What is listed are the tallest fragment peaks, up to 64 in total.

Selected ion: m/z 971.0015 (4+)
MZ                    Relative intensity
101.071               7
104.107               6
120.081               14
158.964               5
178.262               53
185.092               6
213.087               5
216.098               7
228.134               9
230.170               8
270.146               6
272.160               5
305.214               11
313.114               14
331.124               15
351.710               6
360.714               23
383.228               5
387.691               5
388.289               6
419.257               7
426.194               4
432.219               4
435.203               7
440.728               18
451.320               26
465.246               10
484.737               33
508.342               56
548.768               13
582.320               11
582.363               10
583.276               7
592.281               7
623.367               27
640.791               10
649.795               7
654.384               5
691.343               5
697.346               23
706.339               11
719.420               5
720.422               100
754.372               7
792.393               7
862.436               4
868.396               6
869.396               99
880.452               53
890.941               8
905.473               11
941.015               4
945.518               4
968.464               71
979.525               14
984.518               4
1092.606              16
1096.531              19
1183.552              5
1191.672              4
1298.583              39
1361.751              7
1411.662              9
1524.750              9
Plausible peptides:
#1 [+304.2071]-NYDGDVQSDILAQGFGSLGLM[+15.9949]TSVLVC[+57.0215]PDGK[+304.2071] [high, 99%]
Matched intensity: 73% | Bonds covered: 19 of 30 | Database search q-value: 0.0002 | Taxon: Mus musculus
Fragment matches: 101.07 (Imm-Q); 120.08 (Imm-F); 185.09 (PD-CO internal); 213.09 (PD internal); 216.10 (QS internal); 228.13 (VQ internal); 305.21 (tag ion); 313.11 (QSD-H2O internal); 331.12 (QSD internal); 351.71 (y4-H2O(2+)); 360.71 (y4(2+)); 419.26 (b1); 432.22 (y5-NH3(2+)); 440.73 (y5(2+)); 451.32 (y1); 508.34 (y2); 582.32 (b2); 623.37 (y3); 697.35 (b3); 720.42 (y4); 754.37 (b4); 862.44 (y5-H2O); 869.40 (b5); 880.45 (y5); 968.46 (b6); 979.53 (y6); 1092.61 (y7); 1096.53 (b7); 1183.55 (b8); 1191.67 (y8); 1298.58 (b9); 1361.75 (y10-H2O); 1411.66 (b10); 1524.75 (b11)

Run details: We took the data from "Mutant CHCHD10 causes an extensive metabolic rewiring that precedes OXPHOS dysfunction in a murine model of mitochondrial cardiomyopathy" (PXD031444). The sample was prepared from Mus musculus. Sample conditions: material: heart. Peptides were generated by digestion with trypsin. Acquisition: HCD on Orbitrap Fusion Lumos.